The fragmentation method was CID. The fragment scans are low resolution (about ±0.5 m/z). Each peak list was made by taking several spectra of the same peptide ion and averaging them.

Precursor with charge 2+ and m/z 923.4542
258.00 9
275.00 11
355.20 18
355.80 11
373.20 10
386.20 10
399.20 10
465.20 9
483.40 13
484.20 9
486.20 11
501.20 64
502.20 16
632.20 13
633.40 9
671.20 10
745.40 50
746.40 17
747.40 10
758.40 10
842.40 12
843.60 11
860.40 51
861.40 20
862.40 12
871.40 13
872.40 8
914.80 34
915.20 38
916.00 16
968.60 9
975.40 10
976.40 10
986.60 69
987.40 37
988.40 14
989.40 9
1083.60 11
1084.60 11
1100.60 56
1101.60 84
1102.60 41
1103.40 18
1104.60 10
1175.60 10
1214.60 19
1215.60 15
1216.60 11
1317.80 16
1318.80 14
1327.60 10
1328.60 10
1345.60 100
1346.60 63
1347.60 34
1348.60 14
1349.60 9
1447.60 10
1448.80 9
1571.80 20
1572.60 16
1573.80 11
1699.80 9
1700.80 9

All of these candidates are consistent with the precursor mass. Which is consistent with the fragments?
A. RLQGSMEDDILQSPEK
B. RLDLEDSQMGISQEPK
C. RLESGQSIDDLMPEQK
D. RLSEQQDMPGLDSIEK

(C)
Looking at matched b and y ions, we get 4 for A, 7 for B, 19 for C and 6 for D.

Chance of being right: 0.99
Fragment ions: 1345.60 b12, 1101.60 b10, 986.60 b9, 501.20 y4, 1346.60 b12 M+1, 860.40 y7, 745.40 y6, 1102.60 b10 M+1, 987.40 b9 M+1, 914.80 precursor-H2O²⁺, 861.40 y7 M+1, 1571.80 b14, 1214.60 b11, 746.40 y6 M+1, 502.20 y4 M+1, 1215.60 b11 M+1, 871.40 b8, 632.20 y5, 842.40 y7-H2O, 1084.60 b10-NH3, 486.20 b4, 275.00 y2, 1083.60 b10-H2O, 1328.60 b12-NH3, 671.20 b6, 1447.60 y13, 1175.60 y10, 1327.60 b12-H2O, 975.40 y8, 758.40 b7, 386.20 y3-H2O, 399.20 b3, 1699.80 b15, 1700.80 b15 M+1, 968.60 b9-H2O, 872.40 b8 M+1